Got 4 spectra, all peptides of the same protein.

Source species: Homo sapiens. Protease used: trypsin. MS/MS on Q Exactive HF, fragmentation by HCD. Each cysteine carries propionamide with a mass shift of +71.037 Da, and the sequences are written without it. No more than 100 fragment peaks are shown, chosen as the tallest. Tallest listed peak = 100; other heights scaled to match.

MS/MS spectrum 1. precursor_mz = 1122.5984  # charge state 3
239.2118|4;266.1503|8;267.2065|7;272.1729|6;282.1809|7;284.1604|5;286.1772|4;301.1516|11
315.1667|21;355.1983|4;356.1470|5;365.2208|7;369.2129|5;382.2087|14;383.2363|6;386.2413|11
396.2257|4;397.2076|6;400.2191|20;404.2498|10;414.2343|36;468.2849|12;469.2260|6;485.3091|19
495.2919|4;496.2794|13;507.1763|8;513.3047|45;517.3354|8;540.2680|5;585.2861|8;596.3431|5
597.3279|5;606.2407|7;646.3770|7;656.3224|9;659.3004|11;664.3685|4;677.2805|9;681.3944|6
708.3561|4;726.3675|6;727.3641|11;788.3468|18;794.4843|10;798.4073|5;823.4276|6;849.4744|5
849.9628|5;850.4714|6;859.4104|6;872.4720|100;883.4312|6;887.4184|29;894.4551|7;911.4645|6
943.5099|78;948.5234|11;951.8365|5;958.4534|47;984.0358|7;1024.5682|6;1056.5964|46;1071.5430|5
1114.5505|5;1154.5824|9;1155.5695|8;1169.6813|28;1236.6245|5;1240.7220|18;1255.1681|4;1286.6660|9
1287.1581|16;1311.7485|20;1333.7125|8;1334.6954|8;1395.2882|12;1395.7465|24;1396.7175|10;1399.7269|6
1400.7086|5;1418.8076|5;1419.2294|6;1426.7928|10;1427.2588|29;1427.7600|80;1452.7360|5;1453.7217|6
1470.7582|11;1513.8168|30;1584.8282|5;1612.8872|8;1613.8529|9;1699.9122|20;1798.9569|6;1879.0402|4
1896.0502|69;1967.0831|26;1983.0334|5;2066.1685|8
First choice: VVSNLPAITM(ox)EEVAPVSVSDAALLAPEEIKEK [almost certain, 99%]
Fragment matches: {"266.15": "int(PVS-H2O)", "282.18": "int(LPA)", "284.16": "int(PVS)", "286.18": "b3", "301.15": "int(VSN)", "315.17": "int(SNL)", "355.20": "int(APVS)", "356.15": "int(PEE)", "382.21": "b4-H2O", "386.24": "y3-H2O", "396.23": "int(NLPA)", "397.21": "int(EVAP)", "400.22": "b4", "404.25": "y3", "414.23": "int(VSNL)", "485.31": "a5", "495.29": "b5-H2O", "496.28": "b5-NH3", "507.18": "int(TM(ox)EE)", "513.30": "b5", "517.34": "y4", "585.29": "int(PVSVSD)", "597.33": "int(PEEIK)", "646.38": "y5", "664.37": "b7-NH3", "681.39": "b7", "726.37": "int(PEEIKE)", "794.48": "b8", "850.47": "y16²⁺", "872.47": "y7", "943.51": "y8", "948.52": "y18²⁺", "984.04": "y19²⁺", "1024.57": "b10-H2O", "1056.60": "y9", "1154.58": "b11-NH3", "1169.68": "y10", "1240.72": "y11", "1286.67": "y24²⁺", "1287.16": "y24²⁺ 13C", "1311.75": "y12", "1334.70": "y25-NH3²⁺", "1399.73": "b13", "1426.79": "y13", "1427.26": "y27²⁺", "1427.76": "y27²⁺ 13C", "1452.74": "b14-H2O", "1453.72": "b14-NH3", "1470.76": "b14", "1513.82": "y14", "1612.89": "y15", "1699.91": "y16", "1798.96": "y17", "1879.04": "y18-NH3", "1896.05": "y18", "1967.08": "y19", "2066.17": "y20"}

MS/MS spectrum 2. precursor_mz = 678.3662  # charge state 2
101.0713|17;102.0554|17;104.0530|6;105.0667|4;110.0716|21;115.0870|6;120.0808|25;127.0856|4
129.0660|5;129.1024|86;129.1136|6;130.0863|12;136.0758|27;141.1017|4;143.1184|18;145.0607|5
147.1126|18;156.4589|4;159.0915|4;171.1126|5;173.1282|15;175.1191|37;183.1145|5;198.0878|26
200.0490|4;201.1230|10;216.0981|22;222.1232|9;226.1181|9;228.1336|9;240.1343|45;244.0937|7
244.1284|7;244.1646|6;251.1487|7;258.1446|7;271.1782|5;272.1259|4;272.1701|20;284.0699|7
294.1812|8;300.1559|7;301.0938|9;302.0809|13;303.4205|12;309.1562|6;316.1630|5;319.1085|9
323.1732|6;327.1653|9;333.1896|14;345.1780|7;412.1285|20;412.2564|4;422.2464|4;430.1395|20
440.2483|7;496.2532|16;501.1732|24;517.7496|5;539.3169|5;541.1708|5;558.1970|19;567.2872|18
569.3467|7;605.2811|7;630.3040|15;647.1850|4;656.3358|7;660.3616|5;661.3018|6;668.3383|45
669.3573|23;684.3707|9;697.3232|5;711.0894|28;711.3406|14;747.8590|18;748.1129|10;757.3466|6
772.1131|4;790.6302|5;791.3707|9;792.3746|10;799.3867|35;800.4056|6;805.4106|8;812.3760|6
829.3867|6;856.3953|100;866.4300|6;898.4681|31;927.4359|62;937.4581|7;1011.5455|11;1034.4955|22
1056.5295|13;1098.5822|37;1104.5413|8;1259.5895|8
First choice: EKSIVDDKFFK [almost certain, 99%]
Fragment matches: {"102.06": "a1", "120.08": "imm F", "129.10": "y1-H2O", "130.09": "y1-NH3", "147.11": "y1", "240.13": "b2-H2O", "258.14": "b2", "294.18": "y2", "327.17": "b3-H2O", "345.18": "b3", "440.25": "b4-H2O", "539.32": "b5-H2O", "569.35": "y4", "669.36": "p-H2O²⁺", "684.37": "y5", "898.47": "y7", "1011.55": "y8", "1098.58": "y9"}

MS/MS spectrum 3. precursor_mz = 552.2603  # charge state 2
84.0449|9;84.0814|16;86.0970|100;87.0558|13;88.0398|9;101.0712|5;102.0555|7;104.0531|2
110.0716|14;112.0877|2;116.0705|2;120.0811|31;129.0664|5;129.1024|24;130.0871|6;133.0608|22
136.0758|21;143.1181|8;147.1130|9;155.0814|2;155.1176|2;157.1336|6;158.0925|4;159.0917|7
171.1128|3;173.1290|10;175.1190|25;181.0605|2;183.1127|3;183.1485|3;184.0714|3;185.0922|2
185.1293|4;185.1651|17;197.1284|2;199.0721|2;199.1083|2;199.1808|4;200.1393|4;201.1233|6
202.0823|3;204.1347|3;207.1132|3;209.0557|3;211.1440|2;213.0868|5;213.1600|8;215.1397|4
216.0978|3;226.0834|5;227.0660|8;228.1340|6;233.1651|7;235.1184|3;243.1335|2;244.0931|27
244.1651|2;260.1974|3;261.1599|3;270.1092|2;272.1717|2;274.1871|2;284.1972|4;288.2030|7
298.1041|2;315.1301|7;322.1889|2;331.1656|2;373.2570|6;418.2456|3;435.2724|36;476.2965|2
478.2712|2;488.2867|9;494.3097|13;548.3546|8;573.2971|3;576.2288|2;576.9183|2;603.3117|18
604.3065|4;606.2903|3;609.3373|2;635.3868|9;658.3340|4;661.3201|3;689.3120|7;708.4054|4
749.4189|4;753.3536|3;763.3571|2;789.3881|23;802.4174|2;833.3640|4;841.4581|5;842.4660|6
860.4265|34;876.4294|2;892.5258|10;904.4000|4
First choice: DQAWDDVVR [almost certain, 99%]
Fragment matches: {"84.04": "imm Q-NH3", "88.04": "a1", "101.07": "imm Q", "112.09": "imm R-NH3", "158.09": "y1-NH3", "159.09": "imm W", "175.12": "y1", "216.10": "a2", "226.08": "b2-H2O", "227.07": "b2-NH3", "244.09": "b2", "274.19": "y2", "298.10": "b3-NH3", "315.13": "b3", "373.26": "y3", "488.29": "y4", "603.31": "y5", "789.39": "y6", "860.43": "y7"}

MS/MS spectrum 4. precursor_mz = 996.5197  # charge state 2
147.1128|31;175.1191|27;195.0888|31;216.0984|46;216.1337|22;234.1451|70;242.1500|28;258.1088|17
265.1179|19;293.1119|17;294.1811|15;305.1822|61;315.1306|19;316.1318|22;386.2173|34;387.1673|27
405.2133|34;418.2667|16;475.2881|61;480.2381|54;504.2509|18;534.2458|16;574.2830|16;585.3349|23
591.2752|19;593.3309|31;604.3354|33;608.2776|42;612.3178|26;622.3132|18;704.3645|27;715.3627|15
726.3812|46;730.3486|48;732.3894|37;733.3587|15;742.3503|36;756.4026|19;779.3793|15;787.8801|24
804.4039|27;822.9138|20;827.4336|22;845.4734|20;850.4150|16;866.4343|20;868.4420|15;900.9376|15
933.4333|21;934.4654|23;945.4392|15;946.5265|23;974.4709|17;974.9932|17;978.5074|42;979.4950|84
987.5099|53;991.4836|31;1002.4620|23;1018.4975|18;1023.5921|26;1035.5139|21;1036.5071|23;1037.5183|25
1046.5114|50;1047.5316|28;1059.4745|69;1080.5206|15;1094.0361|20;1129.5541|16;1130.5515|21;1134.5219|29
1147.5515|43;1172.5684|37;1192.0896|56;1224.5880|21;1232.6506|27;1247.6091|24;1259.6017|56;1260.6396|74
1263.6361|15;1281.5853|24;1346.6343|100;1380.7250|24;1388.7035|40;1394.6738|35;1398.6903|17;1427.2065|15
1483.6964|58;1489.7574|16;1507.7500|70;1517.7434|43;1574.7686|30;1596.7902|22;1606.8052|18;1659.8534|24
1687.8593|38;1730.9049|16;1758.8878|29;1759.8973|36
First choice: ATGRPECFLTIQEGLASK [almost certain, 99%]
Fragment matches: {"147.11": "y1", "216.13": "y2-H2O", "234.15": "y2", "242.15": "int(GLA)", "305.18": "y3", "315.13": "int(QEG)", "386.22": "b4", "418.27": "y4", "475.29": "y5", "574.28": "b10²⁺", "604.34": "y6", "612.32": "b6", "622.31": "b11-NH3²⁺", "715.36": "y7-NH3", "732.39": "y7", "779.38": "b14-NH3²⁺", "787.88": "b14²⁺", "845.47": "y8", "933.43": "b8", "946.53": "y9", "987.51": "p-H2O²⁺", "1046.51": "b9", "1129.55": "b10-H2O", "1130.55": "b10-H2O 13C", "1147.55": "b10", "1232.65": "a11", "1260.64": "b11", "1380.73": "y12", "1388.70": "b12", "1489.76": "a13", "1517.74": "b13", "1574.77": "b14", "1606.81": "y14", "1659.85": "a15", "1687.86": "b15", "1758.89": "b16", "1759.90": "b16 13C"}

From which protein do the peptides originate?
U3 small nucleolar ribonucleoprotein protein MPP10 (MPHOSPH10, O00566).

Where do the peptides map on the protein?
ATGRPECFLTIQEGLASK (21-38), EKSIVDDKFFK (196-206), DQAWDDVVR (435-443), VVSNLPAITMEEVAPVSVSDAALLAPEEIKEK (526-557).

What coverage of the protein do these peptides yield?
Residue count: 70 covered of 681 total (10%).